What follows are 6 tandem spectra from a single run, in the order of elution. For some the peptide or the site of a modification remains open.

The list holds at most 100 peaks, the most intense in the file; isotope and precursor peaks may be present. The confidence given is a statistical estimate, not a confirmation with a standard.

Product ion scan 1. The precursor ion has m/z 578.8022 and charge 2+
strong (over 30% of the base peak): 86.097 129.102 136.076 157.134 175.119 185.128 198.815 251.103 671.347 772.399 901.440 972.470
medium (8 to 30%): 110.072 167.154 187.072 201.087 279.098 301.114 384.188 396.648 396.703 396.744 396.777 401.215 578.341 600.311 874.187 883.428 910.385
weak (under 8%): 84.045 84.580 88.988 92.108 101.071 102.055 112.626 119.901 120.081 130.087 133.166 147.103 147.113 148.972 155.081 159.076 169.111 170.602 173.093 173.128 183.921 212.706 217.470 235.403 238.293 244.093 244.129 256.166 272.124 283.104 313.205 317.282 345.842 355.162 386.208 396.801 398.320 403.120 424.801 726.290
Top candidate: ALAETAAQPER
Certainty: 99%
Competing matches: none close
Annotated peaks: 972.470 [y9+], 772.399 [y7+], 86.097 [imm(L/I)], 157.134 [a2+], 185.128 [b2+], 671.347 [y6+], 175.119 [y1+], 901.440 [y8+], 401.215 [y3+], 600.311 [y5+], 384.188 [y3-NH3+], 883.428 [y8-H2O+], 201.087 [internal AE], 102.055 [imm(E)], 84.045 [imm(E-H2O)], 256.166 [b3+], 173.093 [internal TA], 244.129 [internal TAA], 355.162 [internal QPE], 155.081 [internal TA-H2O], 101.071 [imm(Q)]

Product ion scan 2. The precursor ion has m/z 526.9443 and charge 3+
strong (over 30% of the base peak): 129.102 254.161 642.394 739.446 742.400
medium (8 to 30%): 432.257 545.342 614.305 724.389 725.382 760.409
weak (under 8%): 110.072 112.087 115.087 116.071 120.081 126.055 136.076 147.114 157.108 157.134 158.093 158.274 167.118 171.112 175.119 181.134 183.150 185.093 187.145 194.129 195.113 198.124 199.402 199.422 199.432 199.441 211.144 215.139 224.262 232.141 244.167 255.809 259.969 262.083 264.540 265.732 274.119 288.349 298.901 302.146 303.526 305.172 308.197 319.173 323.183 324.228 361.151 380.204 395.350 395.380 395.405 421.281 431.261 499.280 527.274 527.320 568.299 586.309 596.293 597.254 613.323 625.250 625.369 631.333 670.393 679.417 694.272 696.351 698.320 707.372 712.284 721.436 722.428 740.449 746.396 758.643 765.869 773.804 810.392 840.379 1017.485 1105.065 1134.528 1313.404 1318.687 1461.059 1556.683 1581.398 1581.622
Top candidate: RPS[Phospho]GFSKPPIIGSR
Certainty: 98%
Competing matches: none close
Annotated peaks: 642.394 [y6+], 739.446 [y7+], 742.400 [b7-H3PO4+], 254.161 [b2+], 432.257 [y4+], 545.342 [y5+], 614.305 [b6-H3PO4+], 183.150 [internal PI-CO], 319.173 [y3+], 195.113 [internal PP], 694.272 [b6-H2O+], 323.183 [b3-H3PO4+], 175.119 [y1+], 211.144 [internal PI], 840.379 [b7+], 120.081 [imm(F)], 722.428 [y7-NH3+], 625.250 [b5+], 740.449 [y7+ isotope], 380.204 [b4-H3PO4+], 112.087 [imm(R-NH3)], 712.284 [b6+], 625.369 [y6-NH3+], 597.254 [a5+], 421.281 [internal PPII], 721.436 [y7-H2O+], 308.197 [internal PPI], 302.146 [y3-NH3+], 157.108 [y1-H2O+], 158.093 [y1-NH3+], 167.118 [internal PP-CO], 171.112 [internal IG], 324.228 [internal PII]

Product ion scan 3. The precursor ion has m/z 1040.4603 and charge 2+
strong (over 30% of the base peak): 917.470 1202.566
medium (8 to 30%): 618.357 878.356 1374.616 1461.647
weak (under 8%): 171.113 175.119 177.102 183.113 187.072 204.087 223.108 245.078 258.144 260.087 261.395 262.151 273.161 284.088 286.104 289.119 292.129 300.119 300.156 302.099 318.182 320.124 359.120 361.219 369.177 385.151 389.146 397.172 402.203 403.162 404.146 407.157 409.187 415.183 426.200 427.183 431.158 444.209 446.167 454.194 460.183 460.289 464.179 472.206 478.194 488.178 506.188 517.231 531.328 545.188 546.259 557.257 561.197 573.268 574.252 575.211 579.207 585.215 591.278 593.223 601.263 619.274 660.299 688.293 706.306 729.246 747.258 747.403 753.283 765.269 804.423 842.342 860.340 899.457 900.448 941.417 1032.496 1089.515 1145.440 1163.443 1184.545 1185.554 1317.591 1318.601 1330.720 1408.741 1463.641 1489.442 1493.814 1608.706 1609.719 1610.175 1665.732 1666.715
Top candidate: IGEDGFSGDP[Oxidation]GDP[Oxidation]GESAVVSR
Certainty: 75%
Competing matches: none close
Annotated peaks: 1202.566 [y12+], 917.470 [y9+], 1461.647 [y15+], 1374.616 [y14+], 878.356 [b9+], 618.357 [y6+], 361.219 [y3+], 1317.591 [y13+], 262.151 [y2+], 415.183 [b4+], 320.124 [internal DGF], 591.278 [a6+], 1089.515 [y11+], 1032.496 [y10+], 302.099 [internal GED], 1665.732 [y17+], 860.340 [b9-H2O+], 407.157 [internal DGFS], 286.104 [internal GDP[Oxidation]], 175.119 [y1+], 460.289 [y4+], 619.274 [b6+], 171.113 [b2+], 531.328 [y5+], 292.129 [internal GFS], 900.448 [y9-NH3+], 1609.719 [y16+ isotope], 1184.545 [y12-H2O+], 187.072 [internal GE], 300.156 [b3+], 359.120 [internal GEDG], 747.403 [y7+], 1163.443 [b12+], 472.206 [b5+], 454.194 [b5-H2O+], 444.209 [a5+], 284.088 [internal GED-H2O], 688.293 [b7-H2O+], 1608.706 [y16+], 397.172 [b4-H2O+], 706.306 [b7+], 557.257 [internal P[Oxidation]GESAV], 899.457 [y9-H2O+], 1318.601 [y13+ isotope], 804.423 [y8+], 300.119 [internal P[Oxidation]GE], 601.263 [b6-H2O+], 260.087 [internal SGD], 258.144 [internal SAV], 585.215 [internal P[Oxidation]GDP[Oxidation]GE], 1185.554 [y12-H2O+ isotope], 1145.440 [b12-H2O+], 245.078 [internal ED]

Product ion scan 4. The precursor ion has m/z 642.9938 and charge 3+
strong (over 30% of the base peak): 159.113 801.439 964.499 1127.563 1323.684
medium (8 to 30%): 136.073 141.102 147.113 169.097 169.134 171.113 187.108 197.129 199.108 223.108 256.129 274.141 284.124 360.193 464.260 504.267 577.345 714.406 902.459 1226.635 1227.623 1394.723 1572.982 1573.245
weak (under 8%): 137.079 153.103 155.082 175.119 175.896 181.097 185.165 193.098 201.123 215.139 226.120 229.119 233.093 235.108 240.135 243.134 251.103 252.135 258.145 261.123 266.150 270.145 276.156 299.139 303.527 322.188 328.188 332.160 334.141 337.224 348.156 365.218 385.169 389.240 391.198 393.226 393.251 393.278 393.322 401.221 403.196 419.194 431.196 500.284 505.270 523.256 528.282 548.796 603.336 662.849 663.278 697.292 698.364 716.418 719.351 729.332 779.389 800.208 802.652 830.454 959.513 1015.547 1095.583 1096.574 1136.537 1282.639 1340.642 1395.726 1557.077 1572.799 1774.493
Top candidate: TPADFLGEHQNLVDLEK via the M+1 peak
Certainty: 80%
Competing matches: TPADFLGEHQ[Deamidated]NLVDLEK, probability 5%
A deamidated peptide is hard to tell from a heavier isotope of the unmodified one.
Annotated peaks for the first candidate: 171.113 [a2+], 147.113 [y1+], 504.267 [y4+], 199.108 [b2+], 1394.723 [y12+], 276.156 [y2+], 258.145 [y2-H2O+], 389.240 [y3+], 1395.726 [y12+ isotope], 603.336 [y5+], 830.454 [y7+], 252.135 [b3-H2O+], 270.145 [b3+], 1095.583 [y9+], 385.169 [b4+], 505.270 [y4+ isotope], 716.418 [y6+], 181.097 [b2-H2O+]

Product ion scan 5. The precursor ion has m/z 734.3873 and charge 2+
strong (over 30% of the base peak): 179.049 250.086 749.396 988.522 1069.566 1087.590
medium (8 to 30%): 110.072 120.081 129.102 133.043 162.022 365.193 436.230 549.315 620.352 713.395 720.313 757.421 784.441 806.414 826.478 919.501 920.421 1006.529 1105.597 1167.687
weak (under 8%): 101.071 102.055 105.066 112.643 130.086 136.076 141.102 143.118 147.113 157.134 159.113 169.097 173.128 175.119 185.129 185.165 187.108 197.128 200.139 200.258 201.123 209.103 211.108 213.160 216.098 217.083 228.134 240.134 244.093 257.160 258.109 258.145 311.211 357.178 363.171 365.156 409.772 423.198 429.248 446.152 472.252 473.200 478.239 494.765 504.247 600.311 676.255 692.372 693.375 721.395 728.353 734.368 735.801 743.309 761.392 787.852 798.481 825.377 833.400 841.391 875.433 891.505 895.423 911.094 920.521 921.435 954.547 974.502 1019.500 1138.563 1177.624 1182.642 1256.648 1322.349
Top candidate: VQHALAEGLSVIAC[Carbamidomethyl]
Certainty: 99%
Competing matches: none close
Annotated peaks: 179.049 [y1+], 988.522 [b10-H2O+], 250.086 [y2+], 1087.590 [b11-H2O+], 749.396 [b7+], 806.414 [b8+], 1006.529 [b10+], 919.501 [b9+], 620.352 [b6+], 549.315 [b5+], 110.072 [imm(H)], 1105.597 [b11+], 436.230 [b4+], 133.043 [imm(C(cam))], 365.193 [b3+], 258.145 [internal GLS], 185.165 [internal VI-CO], 494.765 [b10-H2O++], 173.128 [internal LS-CO], 169.097 [internal SV-H2O], 187.108 [internal SV], 363.171 [y3+], 240.134 [internal GLS-H2O], 185.129 [internal AL], 213.160 [internal VI], 209.103 [internal HA], 101.071 [imm(Q)], 201.123 [internal LS], 157.134 [internal AL-CO], 891.505 [a9+], 200.139 [a2+], 721.395 [a7+], 102.055 [imm(E)], 228.134 [b2+], 258.109 [internal AEG], 159.113 [internal SV-CO], 211.108 [b2-NH3+]

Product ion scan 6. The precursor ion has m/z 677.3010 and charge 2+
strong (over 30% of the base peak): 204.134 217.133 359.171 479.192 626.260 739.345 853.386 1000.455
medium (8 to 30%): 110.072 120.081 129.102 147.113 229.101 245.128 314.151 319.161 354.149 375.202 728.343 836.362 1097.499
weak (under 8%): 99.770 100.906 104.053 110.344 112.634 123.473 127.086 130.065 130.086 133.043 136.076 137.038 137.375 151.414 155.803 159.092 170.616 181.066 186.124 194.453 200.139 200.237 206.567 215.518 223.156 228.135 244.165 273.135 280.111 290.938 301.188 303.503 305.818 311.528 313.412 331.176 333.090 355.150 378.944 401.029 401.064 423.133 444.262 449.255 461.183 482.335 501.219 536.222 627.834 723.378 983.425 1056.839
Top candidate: C[Pyro-carbamidomethyl]LPFNLFC[Carbamidomethyl]DGK
Certainty: 75%
Competing matches: none close
Annotated peaks: 626.260 [y5+], 853.386 [y7+], 217.133 [internal PF-CO], 359.171 [internal PFN], 1000.455 [y8+], 479.192 [y4+], 739.345 [y6+], 204.134 [y2+], 129.102 [y1-H2O+], 229.101 [a2+], 120.081 [imm(F)], 319.161 [y3+], 354.149 [b3+], 728.343 [b6+], 245.128 [internal PF], 836.362 [y7-NH3+], 375.202 [internal FNL], 147.113 [y1+], 983.425 [y8-NH3+], 423.133 [internal FC[Carbamidomethyl]D], 130.086 [y1-NH3+], 461.183 [y4-H2O+], 501.219 [b4+], 133.043 [imm(C(cam))], 536.222 [internal LFC[Carbamidomethyl]D], 228.135 [internal NL], 186.124 [y2-H2O+], 200.139 [internal NL-CO], 355.150 [b3+ isotope]

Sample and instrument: Origin (species): Schistosoma mansoni. Sample conditions: material: esophageal fragment; time: adult, 45 days after mouse infection. Protease: trypsin.